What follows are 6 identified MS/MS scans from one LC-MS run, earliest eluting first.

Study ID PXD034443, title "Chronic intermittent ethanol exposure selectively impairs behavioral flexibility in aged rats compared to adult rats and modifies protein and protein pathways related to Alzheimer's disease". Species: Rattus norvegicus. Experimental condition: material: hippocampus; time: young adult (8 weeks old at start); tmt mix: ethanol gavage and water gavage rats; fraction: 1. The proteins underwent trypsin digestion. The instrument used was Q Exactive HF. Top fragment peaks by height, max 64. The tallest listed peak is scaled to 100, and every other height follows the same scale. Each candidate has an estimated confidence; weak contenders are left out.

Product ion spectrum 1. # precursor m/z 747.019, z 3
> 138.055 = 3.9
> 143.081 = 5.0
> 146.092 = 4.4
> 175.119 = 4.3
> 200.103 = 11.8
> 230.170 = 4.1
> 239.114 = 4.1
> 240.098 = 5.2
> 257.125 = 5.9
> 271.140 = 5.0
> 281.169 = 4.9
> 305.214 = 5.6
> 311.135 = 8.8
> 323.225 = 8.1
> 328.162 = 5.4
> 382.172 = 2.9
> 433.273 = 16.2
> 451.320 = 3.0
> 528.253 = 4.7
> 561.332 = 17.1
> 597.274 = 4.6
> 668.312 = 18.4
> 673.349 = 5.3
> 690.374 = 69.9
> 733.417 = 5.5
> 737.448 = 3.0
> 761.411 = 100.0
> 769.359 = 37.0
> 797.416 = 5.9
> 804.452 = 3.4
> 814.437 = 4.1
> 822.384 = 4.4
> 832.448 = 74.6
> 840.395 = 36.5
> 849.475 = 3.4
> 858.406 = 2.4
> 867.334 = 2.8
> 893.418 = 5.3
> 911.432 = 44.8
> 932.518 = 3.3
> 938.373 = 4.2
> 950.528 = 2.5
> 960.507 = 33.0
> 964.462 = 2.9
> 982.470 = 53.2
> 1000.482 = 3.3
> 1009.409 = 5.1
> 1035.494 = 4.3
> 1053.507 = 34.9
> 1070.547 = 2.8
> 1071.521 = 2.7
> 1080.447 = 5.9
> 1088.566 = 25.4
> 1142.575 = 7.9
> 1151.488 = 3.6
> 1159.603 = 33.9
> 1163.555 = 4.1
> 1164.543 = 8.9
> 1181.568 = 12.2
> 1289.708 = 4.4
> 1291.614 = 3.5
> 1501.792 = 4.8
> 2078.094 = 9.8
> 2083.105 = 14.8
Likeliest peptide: (+304.21)-QQEAAQQAAAATAS(+79.97)EHSR (confidence 0.95)
Chemical formula: C81[13C]7H145N28[15N]2O36P | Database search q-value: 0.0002
Fragment assignments:
m/z 143.081: internal-AA
m/z 175.119: y1+
m/z 200.103: internal-AQ
m/z 257.125: internal-QQ
m/z 271.140: internal-AAQ
m/z 305.214: intact tag
m/z 328.162: internal-AQQ
m/z 433.273: b1+
m/z 528.253: y4+
m/z 561.332: b2+
m/z 597.274: y5-H3PO4+
m/z 668.312: y6-H3PO4+
m/z 673.349: b3-NH3+
m/z 690.374: b3+
m/z 733.417: a4+
m/z 761.411: b4+
m/z 769.359: y7-H3PO4+
m/z 804.452: a5+
m/z 814.437: b5-H2O+
m/z 832.448: b5+
m/z 840.395: y8-H3PO4+
m/z 867.334: y7+
m/z 911.432: y9-H3PO4+
m/z 932.518: a6+
m/z 938.373: y8+
m/z 960.507: b6+
m/z 982.470: y10-H3PO4+
m/z 1009.409: y9+
m/z 1053.507: y11-H3PO4+
m/z 1070.547: b7-H2O+
m/z 1080.447: y10+
m/z 1088.566: b7+
m/z 1142.575: b8-NH3+
m/z 1151.488: y11+
m/z 1159.603: b8+
m/z 1181.568: y12-H3PO4+

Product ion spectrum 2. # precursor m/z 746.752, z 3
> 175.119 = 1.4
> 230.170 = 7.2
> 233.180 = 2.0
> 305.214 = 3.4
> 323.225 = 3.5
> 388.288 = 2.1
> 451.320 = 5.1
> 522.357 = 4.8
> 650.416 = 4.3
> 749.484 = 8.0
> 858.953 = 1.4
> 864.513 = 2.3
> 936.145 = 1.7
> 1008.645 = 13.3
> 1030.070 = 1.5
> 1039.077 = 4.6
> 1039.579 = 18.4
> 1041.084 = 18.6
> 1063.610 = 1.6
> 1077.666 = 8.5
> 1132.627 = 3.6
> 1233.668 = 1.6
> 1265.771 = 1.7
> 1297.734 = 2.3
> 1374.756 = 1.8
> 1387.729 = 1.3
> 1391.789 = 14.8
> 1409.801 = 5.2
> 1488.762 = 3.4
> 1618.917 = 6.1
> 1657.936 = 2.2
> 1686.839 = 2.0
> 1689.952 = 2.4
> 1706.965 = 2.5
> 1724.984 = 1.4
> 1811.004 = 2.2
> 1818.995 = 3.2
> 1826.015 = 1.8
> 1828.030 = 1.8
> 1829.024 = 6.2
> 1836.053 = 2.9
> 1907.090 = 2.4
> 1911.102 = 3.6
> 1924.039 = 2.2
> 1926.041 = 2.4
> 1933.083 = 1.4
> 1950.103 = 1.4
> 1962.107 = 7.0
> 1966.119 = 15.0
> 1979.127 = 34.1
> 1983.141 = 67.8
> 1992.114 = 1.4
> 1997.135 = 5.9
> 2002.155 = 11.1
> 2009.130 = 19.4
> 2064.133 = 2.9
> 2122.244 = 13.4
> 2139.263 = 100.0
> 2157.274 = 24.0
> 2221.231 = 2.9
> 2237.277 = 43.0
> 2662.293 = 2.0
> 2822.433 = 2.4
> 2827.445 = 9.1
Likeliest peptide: (+304.21)-RK(+304.21)DS(+79.97)AQDVQAK(+304.21) (confidence 0.90)
Chemical formula: C74[13C]21H164N21[15N]6O31P | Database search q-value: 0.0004
Fragment assignments:
m/z 305.214: intact tag
m/z 451.320: y1+
m/z 522.357: y2+
m/z 650.416: y3+
m/z 749.484: y4+
m/z 858.953: b9++
m/z 864.513: y5+
m/z 1008.645: b3+
m/z 1063.610: y7+
m/z 1077.666: b4-H3PO4+
m/z 1132.627: y8-H3PO4+
m/z 1391.789: b7-H3PO4+
m/z 1618.917: b9-H3PO4+
m/z 1689.952: b10-H3PO4+

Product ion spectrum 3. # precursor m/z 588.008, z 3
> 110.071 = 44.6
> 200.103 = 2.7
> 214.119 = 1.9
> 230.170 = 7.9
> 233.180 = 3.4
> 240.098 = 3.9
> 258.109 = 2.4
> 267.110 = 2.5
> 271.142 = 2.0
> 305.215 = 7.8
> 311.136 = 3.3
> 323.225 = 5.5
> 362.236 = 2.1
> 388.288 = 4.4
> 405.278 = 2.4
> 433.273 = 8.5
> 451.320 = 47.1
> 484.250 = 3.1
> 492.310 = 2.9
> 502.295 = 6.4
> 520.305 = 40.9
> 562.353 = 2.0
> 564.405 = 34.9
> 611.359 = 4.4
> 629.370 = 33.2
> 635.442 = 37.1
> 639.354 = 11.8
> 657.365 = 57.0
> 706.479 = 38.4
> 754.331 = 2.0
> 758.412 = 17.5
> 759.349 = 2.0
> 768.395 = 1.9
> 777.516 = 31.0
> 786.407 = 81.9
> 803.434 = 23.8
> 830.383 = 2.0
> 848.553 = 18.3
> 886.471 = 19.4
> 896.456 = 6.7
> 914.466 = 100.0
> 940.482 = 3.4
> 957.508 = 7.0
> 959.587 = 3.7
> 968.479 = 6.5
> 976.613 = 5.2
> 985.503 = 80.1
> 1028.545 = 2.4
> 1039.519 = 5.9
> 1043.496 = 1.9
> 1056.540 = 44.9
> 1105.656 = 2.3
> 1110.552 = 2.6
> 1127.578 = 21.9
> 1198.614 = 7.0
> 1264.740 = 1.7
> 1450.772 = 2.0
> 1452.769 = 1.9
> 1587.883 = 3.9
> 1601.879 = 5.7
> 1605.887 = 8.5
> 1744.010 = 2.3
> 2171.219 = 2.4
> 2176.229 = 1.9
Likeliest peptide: (+304.21)-GASHEQAAAALK(+304.21) (confidence 0.99)
Chemical formula: C64[13C]14H130N18[15N]4O23 | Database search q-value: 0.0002
Fragment assignments:
m/z 110.071: immonium H
m/z 200.103: internal-QA
m/z 214.119: internal-AAA
m/z 240.098: internal-EQ-H2O
m/z 258.109: internal-EQ
m/z 267.110: internal-HE
m/z 271.142: internal-QAA
m/z 305.215: intact tag
m/z 362.236: b1+
m/z 405.278: a2+
m/z 433.273: b2+
m/z 451.320: y1+
m/z 484.250: b7-H2O++
m/z 492.310: a3+
m/z 502.295: b3-H2O+
m/z 520.305: b3+
m/z 564.405: y2+
m/z 629.370: a4+
m/z 635.442: y3+
m/z 639.354: b4-H2O+
m/z 657.365: b4+
m/z 706.479: y4+
m/z 758.412: a5+
m/z 768.395: b5-H2O+
m/z 777.516: y5+
m/z 786.407: b5+
m/z 848.553: y6+
m/z 886.471: a6+
m/z 896.456: b6-H2O+
m/z 914.466: b6+
m/z 957.508: a7+
m/z 959.587: y7-NH3+
m/z 968.479: b7-NH3+
m/z 976.613: y7+
m/z 985.503: b7+
m/z 1028.545: a8+
m/z 1039.519: b8-NH3+
m/z 1056.540: b8+
m/z 1105.656: y8+
m/z 1110.552: b9-NH3+
m/z 1127.578: b9+
m/z 1198.614: b10+

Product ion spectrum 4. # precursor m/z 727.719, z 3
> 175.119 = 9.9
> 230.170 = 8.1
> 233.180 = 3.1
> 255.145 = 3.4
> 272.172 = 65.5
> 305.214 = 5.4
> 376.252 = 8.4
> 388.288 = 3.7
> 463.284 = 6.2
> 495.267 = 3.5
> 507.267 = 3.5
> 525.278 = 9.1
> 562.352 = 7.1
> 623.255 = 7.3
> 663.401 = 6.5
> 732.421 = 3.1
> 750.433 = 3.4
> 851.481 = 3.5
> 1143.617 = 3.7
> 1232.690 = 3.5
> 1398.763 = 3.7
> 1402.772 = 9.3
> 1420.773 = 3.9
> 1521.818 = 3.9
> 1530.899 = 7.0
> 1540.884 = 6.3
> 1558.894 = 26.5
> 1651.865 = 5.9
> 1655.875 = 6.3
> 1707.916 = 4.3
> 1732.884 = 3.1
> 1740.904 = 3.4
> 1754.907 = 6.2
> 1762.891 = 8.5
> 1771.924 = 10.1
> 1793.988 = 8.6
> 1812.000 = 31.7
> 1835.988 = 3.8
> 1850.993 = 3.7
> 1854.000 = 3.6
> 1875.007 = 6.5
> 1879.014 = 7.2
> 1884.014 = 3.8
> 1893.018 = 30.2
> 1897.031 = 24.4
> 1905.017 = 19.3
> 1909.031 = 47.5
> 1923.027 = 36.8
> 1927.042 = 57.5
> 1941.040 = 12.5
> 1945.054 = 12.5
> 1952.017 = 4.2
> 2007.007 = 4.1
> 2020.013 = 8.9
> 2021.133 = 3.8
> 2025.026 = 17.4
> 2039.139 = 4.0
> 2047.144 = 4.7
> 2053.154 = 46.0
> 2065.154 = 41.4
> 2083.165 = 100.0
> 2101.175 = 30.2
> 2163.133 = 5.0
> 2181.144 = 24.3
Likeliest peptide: (+304.21)-ASVTSTSTSK(+304.21)PSS(+79.97)PR (confidence 0.95)
Chemical formula: C76[13C]14H156N21[15N]4O34P | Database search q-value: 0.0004
Fragment assignments:
m/z 175.119: y1+
m/z 255.145: y2-NH3+
m/z 272.172: y2+
m/z 305.214: intact tag
m/z 376.252: b1+
m/z 463.284: b2+
m/z 525.278: y5-H3PO4+
m/z 562.352: b3+
m/z 623.255: y5+
m/z 663.401: b4+
m/z 732.421: b5-H2O+
m/z 750.433: b5+
m/z 851.481: b6+
m/z 1232.690: y9-H3PO4+
m/z 1420.773: y11-H3PO4+
m/z 1521.818: y12-H3PO4+
m/z 1530.899: a10+
m/z 1540.884: b10-H2O+
m/z 1558.894: b10+
m/z 1707.916: y14-H3PO4+
m/z 1812.000: b13-H3PO4+
m/z 2181.144: p+

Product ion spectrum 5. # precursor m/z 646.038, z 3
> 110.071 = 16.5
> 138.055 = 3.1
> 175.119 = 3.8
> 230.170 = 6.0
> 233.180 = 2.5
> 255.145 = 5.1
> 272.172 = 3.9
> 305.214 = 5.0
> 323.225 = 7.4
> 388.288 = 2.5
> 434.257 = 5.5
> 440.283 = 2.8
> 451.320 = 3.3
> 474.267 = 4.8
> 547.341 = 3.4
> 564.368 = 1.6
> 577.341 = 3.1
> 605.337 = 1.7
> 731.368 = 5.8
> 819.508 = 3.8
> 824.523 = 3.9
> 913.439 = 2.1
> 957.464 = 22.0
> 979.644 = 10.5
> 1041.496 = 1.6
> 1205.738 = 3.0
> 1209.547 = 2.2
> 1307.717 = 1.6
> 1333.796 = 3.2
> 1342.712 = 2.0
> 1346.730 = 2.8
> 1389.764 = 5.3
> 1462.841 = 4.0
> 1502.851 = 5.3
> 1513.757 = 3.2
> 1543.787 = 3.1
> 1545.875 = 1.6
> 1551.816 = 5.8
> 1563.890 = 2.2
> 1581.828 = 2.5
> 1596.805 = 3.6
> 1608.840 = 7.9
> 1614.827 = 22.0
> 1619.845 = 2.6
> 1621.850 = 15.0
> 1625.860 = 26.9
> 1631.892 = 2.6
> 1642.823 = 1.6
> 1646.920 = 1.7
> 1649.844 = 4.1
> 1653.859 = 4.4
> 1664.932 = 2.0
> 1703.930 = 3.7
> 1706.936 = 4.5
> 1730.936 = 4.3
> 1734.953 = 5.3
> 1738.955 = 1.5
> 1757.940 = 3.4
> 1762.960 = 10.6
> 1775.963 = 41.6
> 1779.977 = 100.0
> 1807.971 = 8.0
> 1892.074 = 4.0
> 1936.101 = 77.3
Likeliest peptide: (+304.21)-ELK(+304.21)PEQETTPR (confidence 0.99)
Chemical formula: C72[13C]14H144N18[15N]4O27 | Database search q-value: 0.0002
Fragment assignments:
m/z 175.119: y1+
m/z 255.145: y2-NH3+
m/z 272.172: y2+
m/z 305.214: intact tag
m/z 434.257: b1+
m/z 474.267: y4+
m/z 547.341: b2+
m/z 731.368: y6+
m/z 957.464: y8+
m/z 979.644: b3+
m/z 1205.738: b5+
m/z 1333.796: b6+
m/z 1389.764: y9+
m/z 1462.841: b7+
m/z 1502.851: y10+
m/z 1545.875: b8-H2O+
m/z 1563.890: b8+
m/z 1646.920: b9-H2O+
m/z 1664.932: b9+
m/z 1936.101: p+

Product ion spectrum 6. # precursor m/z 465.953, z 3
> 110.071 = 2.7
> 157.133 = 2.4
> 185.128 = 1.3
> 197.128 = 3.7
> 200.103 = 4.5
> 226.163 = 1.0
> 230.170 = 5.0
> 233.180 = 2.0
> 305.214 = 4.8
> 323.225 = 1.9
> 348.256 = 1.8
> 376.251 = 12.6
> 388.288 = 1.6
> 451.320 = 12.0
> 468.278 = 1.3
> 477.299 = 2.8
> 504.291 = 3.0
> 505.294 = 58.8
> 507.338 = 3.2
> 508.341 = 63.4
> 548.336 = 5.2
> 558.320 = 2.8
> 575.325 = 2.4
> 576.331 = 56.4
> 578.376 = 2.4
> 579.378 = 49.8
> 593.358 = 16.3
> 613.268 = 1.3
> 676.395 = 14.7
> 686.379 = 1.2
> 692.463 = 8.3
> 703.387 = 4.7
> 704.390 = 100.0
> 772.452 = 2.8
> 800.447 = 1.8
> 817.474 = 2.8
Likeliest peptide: (+304.21)-AEAQIAGK(+304.21) (confidence 0.99)
Chemical formula: C49[13C]14H108N12[15N]4O18 | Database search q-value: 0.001
Fragment assignments:
m/z 157.133: internal-IA-CO
m/z 185.128: internal-IA
m/z 200.103: internal-AQ
m/z 226.163: y1++
m/z 305.214: intact tag
m/z 348.256: a1+
m/z 376.251: b1+
m/z 451.320: y1+
m/z 477.299: a2+
m/z 505.294: b2+
m/z 508.341: y2+
m/z 548.336: a3+
m/z 558.320: b3-H2O+
m/z 576.331: b3+
m/z 579.378: y3+
m/z 676.395: a4+
m/z 686.379: b4-H2O+
m/z 692.463: y4+
m/z 704.390: b4+
m/z 800.447: b5-NH3+
m/z 817.474: b5+